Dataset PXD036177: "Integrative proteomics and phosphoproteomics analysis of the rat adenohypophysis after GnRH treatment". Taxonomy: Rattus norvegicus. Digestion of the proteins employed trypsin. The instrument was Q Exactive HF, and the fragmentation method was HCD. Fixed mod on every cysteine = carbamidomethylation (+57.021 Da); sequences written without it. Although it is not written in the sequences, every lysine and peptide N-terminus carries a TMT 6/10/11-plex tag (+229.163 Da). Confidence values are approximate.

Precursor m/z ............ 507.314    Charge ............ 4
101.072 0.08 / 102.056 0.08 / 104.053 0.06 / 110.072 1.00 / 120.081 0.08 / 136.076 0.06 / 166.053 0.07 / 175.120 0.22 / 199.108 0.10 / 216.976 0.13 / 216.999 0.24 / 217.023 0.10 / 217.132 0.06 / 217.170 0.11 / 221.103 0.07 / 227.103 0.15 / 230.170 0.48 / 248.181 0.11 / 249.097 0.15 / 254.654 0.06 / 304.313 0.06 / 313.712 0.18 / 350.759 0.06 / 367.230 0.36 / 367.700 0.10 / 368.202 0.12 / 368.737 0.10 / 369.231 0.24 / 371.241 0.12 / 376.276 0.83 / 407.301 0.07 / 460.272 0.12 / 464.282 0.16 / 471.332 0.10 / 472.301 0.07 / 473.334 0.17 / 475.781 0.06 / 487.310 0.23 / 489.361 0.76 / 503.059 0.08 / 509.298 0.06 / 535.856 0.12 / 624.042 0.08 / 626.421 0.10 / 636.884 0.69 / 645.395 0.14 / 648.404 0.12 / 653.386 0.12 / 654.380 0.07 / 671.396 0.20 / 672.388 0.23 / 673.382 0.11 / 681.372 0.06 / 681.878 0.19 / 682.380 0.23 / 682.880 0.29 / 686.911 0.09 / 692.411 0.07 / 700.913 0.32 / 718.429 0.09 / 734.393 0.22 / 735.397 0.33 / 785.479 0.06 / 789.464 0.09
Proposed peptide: KLIQESDQHLK - confident, 99%
Molecular formula: C82[13C]12H159N20[15N]3O25
Backbone bonds with an ion: 8 of 10
From protein: Transcription elongation regulator 1 (Tcerg1, A0ABK0LU61)
Location: 1046-1056
Organism: Rattus norvegicus
Neutral mass: 2025.227 Da
What each peak is: 376.276 -> y1, 489.361 -> y2, 626.421 -> y3, 313.712 -> y3²⁺, 350.759 -> b2²⁺, 407.301 -> b3²⁺, 471.332 -> b4²⁺, 535.856 -> b5²⁺, 636.884 -> b7²⁺, 700.913 -> b8²⁺, 369.231 -> y4-NH3²⁺, 503.059 -> parent-NH3⁴⁺, 101.072 -> immonium Q, 102.056 -> immonium E, 110.072 -> immonium H, 230.170 -> intact tag